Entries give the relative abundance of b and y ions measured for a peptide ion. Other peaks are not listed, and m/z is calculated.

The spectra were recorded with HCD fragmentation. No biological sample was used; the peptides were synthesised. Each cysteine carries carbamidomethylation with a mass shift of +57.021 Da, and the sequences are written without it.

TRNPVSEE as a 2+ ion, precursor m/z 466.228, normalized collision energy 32
148.060 82 y1+
235.130 3 b4++
258.156 18 b2+
277.103 7 y2+
328.180 7 b6++
364.135 10 y3+
372.199 86 b3+
469.252 7 b4+
568.320 100 b5+
655.352 46 b6+
784.395 48 b7+

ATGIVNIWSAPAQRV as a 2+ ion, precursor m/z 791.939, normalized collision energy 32
173.092 5 b2+
230.114 6 b3+
274.187 4 y2+
343.198 21 b4+
402.246 2 y3+
442.266 6 b5+
473.283 2 y4+
556.309 8 b6+
570.336 47 y5+
641.373 24 y6+
669.393 9 b7+
728.405 48 y7+
855.472 2 b8+
914.484 100 y8+
1027.568 22 y9+
1141.611 47 y10+
1240.680 29 y11+
1410.785 2 y13+

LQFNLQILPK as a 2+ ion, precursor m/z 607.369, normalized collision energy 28
147.113 4 y1+
242.150 49 b2+
244.166 37 y2+
357.250 12 y3+
389.218 5 b3+
470.334 5 y4+
486.797 2 y8++
503.261 3 b4+
550.827 3 y9++
598.392 8 y5+
616.345 8 b5+
711.476 9 y6+
744.404 4 b6+
825.519 20 y7+
857.488 5 b7+
970.572 3 b8+
972.588 100 y8+
1100.646 4 y9+

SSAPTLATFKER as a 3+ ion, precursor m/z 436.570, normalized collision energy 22
175.071 10 b2+
246.108 2 b3+
432.751 3 y7++
483.274 8 y8++
531.801 100 y9++
567.319 51 y10++
579.325 2 y4+
610.835 10 y11++
680.373 3 y5+
751.410 4 y6+
864.494 3 y7+
965.541 2 y8+

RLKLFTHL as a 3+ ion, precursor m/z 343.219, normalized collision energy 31
132.102 51 y1+
256.189 22 b4++
269.161 96 y2+
270.192 45 b2+
370.208 34 y3+
398.287 100 b3+
517.277 24 y4+

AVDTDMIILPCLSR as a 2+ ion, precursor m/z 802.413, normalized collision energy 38
171.113 21 b2+
175.119 21 y1+
262.151 6 y2+
286.140 15 b3+
375.235 4 y3+
502.214 13 b5+
535.266 3 y4+
632.318 88 y5+
745.403 58 y6+
858.487 100 y7+
971.571 45 y8+
1102.611 27 y9+
1217.638 15 y10+
1318.686 5 y11+
1433.713 6 y12+